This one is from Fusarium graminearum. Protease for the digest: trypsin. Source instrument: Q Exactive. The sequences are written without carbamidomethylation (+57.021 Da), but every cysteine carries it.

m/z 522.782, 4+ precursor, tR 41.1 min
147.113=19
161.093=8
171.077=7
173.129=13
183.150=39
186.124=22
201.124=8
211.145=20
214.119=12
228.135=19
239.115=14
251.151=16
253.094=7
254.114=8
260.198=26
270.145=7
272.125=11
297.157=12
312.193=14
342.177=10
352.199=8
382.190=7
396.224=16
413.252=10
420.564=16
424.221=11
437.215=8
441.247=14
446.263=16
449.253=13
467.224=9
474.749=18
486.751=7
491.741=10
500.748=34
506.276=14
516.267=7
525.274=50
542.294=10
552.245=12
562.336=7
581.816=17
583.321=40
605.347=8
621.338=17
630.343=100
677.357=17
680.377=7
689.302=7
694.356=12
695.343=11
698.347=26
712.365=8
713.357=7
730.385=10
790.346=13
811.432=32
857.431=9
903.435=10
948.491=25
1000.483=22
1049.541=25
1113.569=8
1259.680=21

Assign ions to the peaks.
147.113 y1 +K; 260.198 y2 +I; 446.263 y4 +GE; 583.321 y5 +H; 698.347 y6 +D; 811.432 y7 +I; 948.491 y8 +H; 474.749 y8^2; 1049.541 y9 +T; 525.274 y9^2; 581.816 y10^2 +L; 1259.680 y11 +P; 630.343 y11^2; 420.564 y11^3; 228.135 b3 +GGL; 342.177 b4 +N; 441.247 b5 +V; 542.294 b6 +T; 516.267 y9-18^2; 621.338 y11-18^2; 424.221 b5-17; 712.365 b8-18; 413.252 a5; 173.129 int(VT-28); 183.150 int(PL-28); 186.124 int(NV-28); 201.124 int(VT); 211.145 int(PL); 214.119 int(NV); 239.115 int(TH); 253.094 int(DH); 312.193 int(PLT); 352.199 int(LTH); 437.215 int(HGEI); 449.253 int(PLTH); 467.224 int(THID); 562.336 int(PLTHI)

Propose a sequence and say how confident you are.
GGLNVTSTVPLTHIDHGEIK (prob. 0.99)
Likely co-fragmented peptide: LHMEFDQNDVDHVTVMR/4 at m/z 522.24, with 251.151 b2; 382.190 b3; 506.276 y4; 605.347 y5; 857.431 y7